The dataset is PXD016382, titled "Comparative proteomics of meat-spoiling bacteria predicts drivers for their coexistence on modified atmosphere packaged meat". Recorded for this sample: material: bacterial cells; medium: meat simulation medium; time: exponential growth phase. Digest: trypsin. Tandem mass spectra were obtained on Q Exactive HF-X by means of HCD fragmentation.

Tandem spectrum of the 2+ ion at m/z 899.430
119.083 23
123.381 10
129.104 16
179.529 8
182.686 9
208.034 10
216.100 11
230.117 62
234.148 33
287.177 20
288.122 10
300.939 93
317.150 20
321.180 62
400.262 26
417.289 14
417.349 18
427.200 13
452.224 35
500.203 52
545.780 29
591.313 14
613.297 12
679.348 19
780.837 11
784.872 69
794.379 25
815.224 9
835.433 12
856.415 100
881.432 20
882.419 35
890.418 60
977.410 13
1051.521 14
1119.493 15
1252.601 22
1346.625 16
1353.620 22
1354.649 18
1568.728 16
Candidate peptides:
  TQSQTSNKEDNLMSSK (very high)
Modified residues: none
Calculated monoisotopic mass: 1796.8211 Da
Intensity explained: 48%
Protein match: MFS transporter (C122C_1983, A0A9Q3SWP1)
Protein positions: 2-17
Protein's organism: Leuconostoc gasicomitatum
Order taken from the database: T1-Q2, S6-N7, K8-E9, N11-L12, S15-K16
Explained peaks:
119.083 23 unknown
123.381 10 unknown
129.104 16 y1-H2O
179.529 8 unknown
182.686 9 unknown
208.034 10 unknown
216.100 11 internal-QS
230.117 62 b2
234.148 33 y2
287.177 20 unknown
288.122 10 unknown
300.939 93 unknown
317.150 20 b3
321.180 62 y3
400.262 26 unknown
417.289 14 unknown
417.349 18 unknown
427.200 13 b4-H2O
452.224 35 y4
500.203 52 unknown
545.780 29 unknown
591.313 14 unknown
613.297 12 unknown
679.348 19 y6
780.837 11 unknown
784.872 69 y14^2
794.379 25 y7
815.224 9 unknown
835.433 12 unknown
856.415 100 unknown
881.432 20 unknown
882.419 35 unknown
890.418 60 precursor-H2O^2
977.410 13 unknown
1051.521 14 y9
1119.493 15 b10
1252.601 22 y11
1346.625 16 b12
1353.620 22 y12
1354.649 18 unknown
1568.728 16 y14